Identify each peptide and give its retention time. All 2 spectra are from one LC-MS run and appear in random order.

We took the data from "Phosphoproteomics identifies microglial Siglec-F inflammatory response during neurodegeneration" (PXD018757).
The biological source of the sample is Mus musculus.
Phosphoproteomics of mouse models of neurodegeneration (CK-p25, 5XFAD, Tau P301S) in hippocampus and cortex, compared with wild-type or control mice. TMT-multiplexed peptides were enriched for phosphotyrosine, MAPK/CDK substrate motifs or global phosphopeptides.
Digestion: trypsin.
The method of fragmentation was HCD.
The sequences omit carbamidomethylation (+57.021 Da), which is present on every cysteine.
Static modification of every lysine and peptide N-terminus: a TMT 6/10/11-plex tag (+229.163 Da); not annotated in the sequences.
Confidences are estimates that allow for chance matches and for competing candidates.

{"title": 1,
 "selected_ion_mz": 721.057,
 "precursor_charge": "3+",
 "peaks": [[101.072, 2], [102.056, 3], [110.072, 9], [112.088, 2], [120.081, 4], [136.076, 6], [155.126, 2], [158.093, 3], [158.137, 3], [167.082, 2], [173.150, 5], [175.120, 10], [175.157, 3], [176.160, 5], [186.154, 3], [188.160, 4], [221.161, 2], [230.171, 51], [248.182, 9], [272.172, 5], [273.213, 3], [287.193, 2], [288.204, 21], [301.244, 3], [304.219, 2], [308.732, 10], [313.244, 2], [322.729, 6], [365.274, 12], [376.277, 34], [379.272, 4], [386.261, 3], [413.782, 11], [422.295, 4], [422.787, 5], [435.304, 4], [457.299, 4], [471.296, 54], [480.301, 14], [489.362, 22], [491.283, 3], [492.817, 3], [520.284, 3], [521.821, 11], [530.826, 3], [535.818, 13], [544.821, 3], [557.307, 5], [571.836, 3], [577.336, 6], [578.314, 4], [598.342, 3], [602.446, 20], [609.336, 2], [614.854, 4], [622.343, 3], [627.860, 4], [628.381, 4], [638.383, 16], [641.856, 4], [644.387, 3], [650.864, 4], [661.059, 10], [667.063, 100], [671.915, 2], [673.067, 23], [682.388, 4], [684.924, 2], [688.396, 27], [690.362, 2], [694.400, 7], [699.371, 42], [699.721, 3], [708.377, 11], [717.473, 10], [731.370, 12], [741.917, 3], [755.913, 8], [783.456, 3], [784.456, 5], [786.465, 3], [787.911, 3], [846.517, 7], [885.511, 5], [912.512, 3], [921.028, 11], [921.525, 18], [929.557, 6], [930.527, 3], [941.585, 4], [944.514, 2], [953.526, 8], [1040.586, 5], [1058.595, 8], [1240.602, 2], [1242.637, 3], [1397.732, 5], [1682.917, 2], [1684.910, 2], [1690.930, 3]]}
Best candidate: GKIS[Phospho]DEM[Oxidation]EDIIK - almost certain, 99%
Labelled peaks:
471.30  b5-H3PO4²⁺
230.17  whole tag
376.28  y1
688.40  parent-H3PO4³⁺
489.36  y2
602.45  y3
535.82  b6-H3PO4²⁺
731.37  b9-H3PO4²⁺
413.78  b4-H3PO4²⁺
717.47  y4
1058.60  y7-CH4SO
846.52  y5
322.73  b2²⁺
929.56  y6-CH4SO
941.59  b5-H3PO4
379.27  b3²⁺
520.28  b5²⁺
787.91  b10-H3PO4²⁺
102.06  imm E
699.72  parent-CH4SO³⁺
287.19  b1
609.34  b7-H3PO4²⁺
Eluted at 82.3 min

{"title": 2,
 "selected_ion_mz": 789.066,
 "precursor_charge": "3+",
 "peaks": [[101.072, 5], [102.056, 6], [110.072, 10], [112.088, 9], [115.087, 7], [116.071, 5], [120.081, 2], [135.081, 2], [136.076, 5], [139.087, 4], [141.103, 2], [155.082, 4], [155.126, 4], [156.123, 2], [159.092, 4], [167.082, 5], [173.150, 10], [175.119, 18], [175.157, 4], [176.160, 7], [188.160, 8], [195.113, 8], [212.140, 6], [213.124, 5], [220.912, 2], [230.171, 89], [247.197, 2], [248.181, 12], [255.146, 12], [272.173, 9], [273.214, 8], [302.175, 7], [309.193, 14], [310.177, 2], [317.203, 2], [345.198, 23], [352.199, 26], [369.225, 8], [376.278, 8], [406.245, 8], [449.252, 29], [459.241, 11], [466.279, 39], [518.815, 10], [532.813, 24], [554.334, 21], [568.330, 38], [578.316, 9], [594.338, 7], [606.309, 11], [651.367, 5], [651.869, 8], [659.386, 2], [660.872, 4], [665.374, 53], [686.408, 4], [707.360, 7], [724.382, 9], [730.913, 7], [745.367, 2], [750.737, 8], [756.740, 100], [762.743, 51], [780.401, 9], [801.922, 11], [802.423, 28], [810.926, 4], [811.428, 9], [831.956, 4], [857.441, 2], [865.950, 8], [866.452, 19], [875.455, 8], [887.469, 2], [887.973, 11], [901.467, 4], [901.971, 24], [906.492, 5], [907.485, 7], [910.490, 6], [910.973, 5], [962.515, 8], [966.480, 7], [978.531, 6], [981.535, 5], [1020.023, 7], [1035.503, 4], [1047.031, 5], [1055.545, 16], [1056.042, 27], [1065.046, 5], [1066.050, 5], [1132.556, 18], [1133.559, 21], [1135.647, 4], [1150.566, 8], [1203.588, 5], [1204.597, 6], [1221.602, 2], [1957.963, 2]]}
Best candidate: DNFTKAPS[Phospho]WDAGAPPPR - almost certain, 99%
Labelled peaks:
230.17  whole tag
665.37  y7
466.28  y4
568.33  b6²⁺
449.25  y4-NH3
352.20  y3-NH3
532.81  b5²⁺
345.20  b1
1133.56  y11-H3PO4 isotope
1132.56  y11-H3PO4
175.12  y1
255.15  y2-NH3
459.24  b2
606.31  b3
801.92  b10-H3PO4²⁺
578.32  a3
780.40  y8
112.09  imm R-NH3
272.17  y2
865.95  b12-H3PO4²⁺
369.23  y3
594.34  y6
966.48  y9
707.36  b4
1204.60  y12-H3PO4 isotope
651.37  b8-H3PO4²⁺
1203.59  y12-H3PO4
1035.50  y10-H3PO4
1135.65  b6
159.09  imm W
901.47  b13-H3PO4²⁺
317.20  a1
120.08  imm F
Eluted at 84.2 min